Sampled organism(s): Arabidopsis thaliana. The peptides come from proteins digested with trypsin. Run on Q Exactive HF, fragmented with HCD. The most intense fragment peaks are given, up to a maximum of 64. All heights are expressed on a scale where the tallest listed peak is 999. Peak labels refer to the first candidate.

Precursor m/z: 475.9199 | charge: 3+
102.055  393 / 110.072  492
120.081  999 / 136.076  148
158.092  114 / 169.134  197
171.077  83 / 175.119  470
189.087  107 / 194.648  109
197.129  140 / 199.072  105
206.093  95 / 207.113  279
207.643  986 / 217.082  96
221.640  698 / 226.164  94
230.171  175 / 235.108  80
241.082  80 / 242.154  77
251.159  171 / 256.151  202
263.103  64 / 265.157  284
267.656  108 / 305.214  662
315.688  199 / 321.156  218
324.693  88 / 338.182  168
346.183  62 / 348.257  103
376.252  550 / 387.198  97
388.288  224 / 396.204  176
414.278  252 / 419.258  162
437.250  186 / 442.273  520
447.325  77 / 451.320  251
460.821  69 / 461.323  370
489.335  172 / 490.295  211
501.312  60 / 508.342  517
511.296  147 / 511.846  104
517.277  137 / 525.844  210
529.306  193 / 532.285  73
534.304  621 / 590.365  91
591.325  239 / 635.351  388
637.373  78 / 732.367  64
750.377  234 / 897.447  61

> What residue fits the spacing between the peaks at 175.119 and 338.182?
Observed 163.063, residue mass 163.063, matched to tyrosine (Y).

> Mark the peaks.
| m/z | ion |
|---|---|
| 175.12 | y1 +R |
| 338.18 | y2 +Y |
| 437.25 | y3 +V |
| 534.30 | y4 +P |
| 267.66 | y4 2+ |
| 635.35 | y5 +T |
| 750.38 | y6 +D |
| 897.45 | y7 +F |
| 442.27 | b1 +(+304.21)-H |
| 221.64 | b1 2+ |
| 529.31 | b2 +S |
| 265.16 | b2 2+ |
| 396.20 | b4 2+ +FD |
| 158.09 | y1-NH3 |
| 321.16 | y2-NH3 |
| 517.28 | y4-NH3 |
| 732.37 | y6-H2O |
| 511.30 | b2-H2O |
| 256.15 | b2-H2O 2+ |
| 387.20 | b4-H2O 2+ |
| 414.28 | a1 |
| 501.31 | a2 |
| 169.13 | internal PV-CO |
| 189.09 | internal DT-CO |
| 197.13 | internal PV |
| 199.07 | internal DT-H2O |
| 207.11 | internal SF-CO |
| 217.08 | internal DT |
| 235.11 | internal SF |
| 263.10 | internal FD |
| 110.07 | imm(H) |
| 120.08 | imm(F) |
| 136.08 | imm(Y) |
| 305.21 | whole tag |

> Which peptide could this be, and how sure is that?
(+304.21)-HSFDTPVYR
Est. probability: 99%
Competing matches: none